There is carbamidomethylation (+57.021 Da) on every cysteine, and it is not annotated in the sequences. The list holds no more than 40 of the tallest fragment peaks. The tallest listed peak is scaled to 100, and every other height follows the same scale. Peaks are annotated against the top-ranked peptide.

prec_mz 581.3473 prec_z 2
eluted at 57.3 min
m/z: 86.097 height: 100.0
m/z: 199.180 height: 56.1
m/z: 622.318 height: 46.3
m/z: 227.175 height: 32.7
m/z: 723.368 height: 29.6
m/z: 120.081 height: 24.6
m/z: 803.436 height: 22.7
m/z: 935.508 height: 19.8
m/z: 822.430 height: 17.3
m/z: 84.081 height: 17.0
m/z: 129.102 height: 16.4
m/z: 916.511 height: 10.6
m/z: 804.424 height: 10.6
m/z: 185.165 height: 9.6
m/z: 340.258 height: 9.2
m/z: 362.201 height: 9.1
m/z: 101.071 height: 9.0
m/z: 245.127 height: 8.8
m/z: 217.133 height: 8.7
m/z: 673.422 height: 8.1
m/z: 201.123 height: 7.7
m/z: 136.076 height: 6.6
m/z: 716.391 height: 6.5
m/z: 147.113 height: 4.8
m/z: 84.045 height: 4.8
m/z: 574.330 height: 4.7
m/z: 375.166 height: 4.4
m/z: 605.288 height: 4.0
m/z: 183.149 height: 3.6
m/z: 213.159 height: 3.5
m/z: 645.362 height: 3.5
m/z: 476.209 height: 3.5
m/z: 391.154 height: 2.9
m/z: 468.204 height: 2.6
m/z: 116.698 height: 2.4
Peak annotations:
imm K-NH3	84.081
imm L/I	86.097
y1-H2O	129.102
imm Y	136.076
y1	147.113
int. IV-CO	185.165
a2	199.180
int. VT	201.123
int. IV	213.159
b2	227.175
b3	340.258
y3	362.201
int. PYN	375.166
int. TPYN	476.209
y5-NH3	605.288
y5	622.318
y6	723.368
y7-H2O	804.424
y7	822.430
y8	935.508
Interpretation: LIIVTPYNTK
Assignment confidence: 0.99
Modified residues: none
Error: -0.4 ppm
Share of listed intensity explained: 77%
Protein match: Acetyltransferase (IGS65_007985, A0AAX1K1P1)
Measured neutral mass: 1160.680 Da
Residues whose order the peaks leave open: P6-Y7, N8-T9

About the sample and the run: The sample was obtained from Streptococcus mutans serotype C. Cleavage enzyme: trypsin. Data acquired on Q Exactive HF.